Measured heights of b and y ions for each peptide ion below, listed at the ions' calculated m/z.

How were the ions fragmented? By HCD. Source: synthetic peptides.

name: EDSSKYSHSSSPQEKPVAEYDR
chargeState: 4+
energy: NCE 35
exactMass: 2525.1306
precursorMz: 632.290
mz_array: [175.12,245.08,290.15,332.11,425.21,444.56,453.21,467.70,489.26,511.21,554.73,577.28,582.25,598.25,606.29,617.81,625.29,646.77,653.29,666.33,703.34,709.85,710.80,732.35,752.36,753.37,761.36,775.32,796.88,799.70,839.37,849.41,865.41,908.93,934.39,977.51,990.46,1106.55,1195.49,1420.60]
intensity_array: [1973,705,170,163,3279,414,934,486,482,394,128,289,1242,473,286,274,212,425,4573,2098,341,414,572,398,1874,1458,851,596,1310,347,192,10000,296,212,283,451,319,371,273,135]
annotation: ["y1","b2","y2","b3","y7²⁺","y11³⁺","y3","b8²⁺","y8²⁺","b9²⁺","b10²⁺","y15³⁺","y4","b11²⁺","y16³⁺","y10²⁺","b17³⁺","b12²⁺","y5","y11²⁺","y18³⁺","y12²⁺","b13²⁺","y19³⁺","y6","y13²⁺","y20³⁺","b14²⁺","y14²⁺","y21³⁺","b15²⁺","y7","y15²⁺","y16²⁺","b8","y8","y17²⁺","y9","b11","b13"]

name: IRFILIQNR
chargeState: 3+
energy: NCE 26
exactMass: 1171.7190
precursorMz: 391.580
mz_array: [175.12,265.66,289.16,417.22,530.32,643.43,756.51]
intensity_array: [1440,743,2009,10000,5186,9424,463]
annotation: ["y1","y4²⁺","y2","y3","y8²⁺","b5","b6"]

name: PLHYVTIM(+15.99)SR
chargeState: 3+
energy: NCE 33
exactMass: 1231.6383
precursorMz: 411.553
mz_array: [174.61,175.12,205.10,211.14,256.14,261.64,262.15,305.67,348.20,356.19,409.19,511.27,511.76,522.27,568.30,610.33,623.32,711.38,722.39,885.45]
intensity_array: [115,1809,118,169,1029,406,2766,404,10000,506,7124,4556,297,3032,284,1339,5254,1086,774,416]
annotation: ["b3²⁺","y1","y3²⁺","b2","b4²⁺","y4²⁺","y2","b5²⁺","b3","b6²⁺","y3","b4","y8²⁺","y4","y9²⁺","b5","y5","b6","y6","y7"]

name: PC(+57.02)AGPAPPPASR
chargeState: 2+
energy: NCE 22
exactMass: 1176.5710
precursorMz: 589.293
mz_array: [175.12,258.09,262.15,312.68,329.13,386.15,396.72,430.24,460.75,483.20,527.29,540.77,554.24,624.35,651.29,695.38,748.34,792.44,849.46,916.43,920.49,1003.47,1080.53]
intensity_array: [309,6064,116,103,4121,4841,296,439,108,163,969,2666,6978,10000,807,382,372,6641,5098,104,6978,114,508]
annotation: ["y1","b2","y2","y6²⁺","b3","b4","y8²⁺","y4","y10²⁺","b5","y5","y11²⁺","b6","y6","b7","y7","b8","y8","y9","b10","y10","b11","y11"]

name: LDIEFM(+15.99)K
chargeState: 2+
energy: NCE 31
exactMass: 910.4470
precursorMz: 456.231
mz_array: [147.11,229.12,294.15,441.22,570.26,683.34,798.37]
intensity_array: [4827,9321,4658,7412,6274,9526,10000]
annotation: ["y1","b2","y2","y3","y4","y5","y6"]

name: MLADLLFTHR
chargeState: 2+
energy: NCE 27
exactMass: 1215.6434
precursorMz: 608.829
mz_array: [175.12,245.13,312.18,316.17,393.73,413.23,431.20,451.25,486.77,543.31,544.28,560.29,657.36,673.38,786.46,901.49,972.53,1085.61]
intensity_array: [781,4724,844,1152,191,2249,2130,776,3513,2156,1050,4626,738,4783,2532,3916,10000,1140]
annotation: ["y1","b2","y2","b3","y6²⁺","y3","b4","y7²⁺","y8²⁺","y9²⁺","b5","y4","b6","y5","y6","y7","y8","y9"]